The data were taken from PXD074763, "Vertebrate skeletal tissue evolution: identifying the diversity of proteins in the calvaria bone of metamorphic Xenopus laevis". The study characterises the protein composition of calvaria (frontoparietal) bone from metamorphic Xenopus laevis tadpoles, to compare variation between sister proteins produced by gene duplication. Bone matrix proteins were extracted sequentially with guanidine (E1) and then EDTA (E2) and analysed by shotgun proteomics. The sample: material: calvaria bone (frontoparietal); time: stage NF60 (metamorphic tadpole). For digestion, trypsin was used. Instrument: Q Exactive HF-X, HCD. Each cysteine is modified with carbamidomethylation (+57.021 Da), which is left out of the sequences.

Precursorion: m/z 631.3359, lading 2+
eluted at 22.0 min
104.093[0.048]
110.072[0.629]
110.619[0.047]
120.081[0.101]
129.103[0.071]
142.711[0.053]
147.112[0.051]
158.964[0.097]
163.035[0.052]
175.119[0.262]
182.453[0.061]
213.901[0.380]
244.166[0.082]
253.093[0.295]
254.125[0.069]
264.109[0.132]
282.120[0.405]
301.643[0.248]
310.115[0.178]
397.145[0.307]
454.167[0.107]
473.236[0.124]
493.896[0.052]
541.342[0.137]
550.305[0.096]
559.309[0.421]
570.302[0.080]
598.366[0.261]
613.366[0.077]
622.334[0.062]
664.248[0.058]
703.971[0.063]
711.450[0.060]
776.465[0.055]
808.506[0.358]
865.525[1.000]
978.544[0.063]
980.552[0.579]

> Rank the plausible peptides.
SGHN(+0.98)GPIGPVGLR (secure)

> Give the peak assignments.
{"imm H": 110.072, "y1": 175.119, "HN(+0.98) internal": 253.093, "a3": 254.125, "b3-18": 264.109, "b3": 282.120, "GHN(+0.98) internal": 310.115, "b4": 397.145, "b5": 454.167, "y5": 541.342, "y11^2": 559.309, "y6": 598.366, "precursor-18^2": 622.334, "y7": 711.450, "y8": 808.506, "y9": 865.525, "y10": 980.552}

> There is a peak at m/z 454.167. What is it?
The ion b5 gives the peak at m/z 454.167; it corresponds to the first 5 residues (SGHNG), charge 1+.

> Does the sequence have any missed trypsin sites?
No missed cleavages.

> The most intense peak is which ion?
The ion observed at m/z 865.525 is y9. It represents the last 9 residues (GPIGPVGLR), charge 1+.

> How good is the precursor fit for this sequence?
-0.2 ppm, based on a calculated m/z of 631.3360.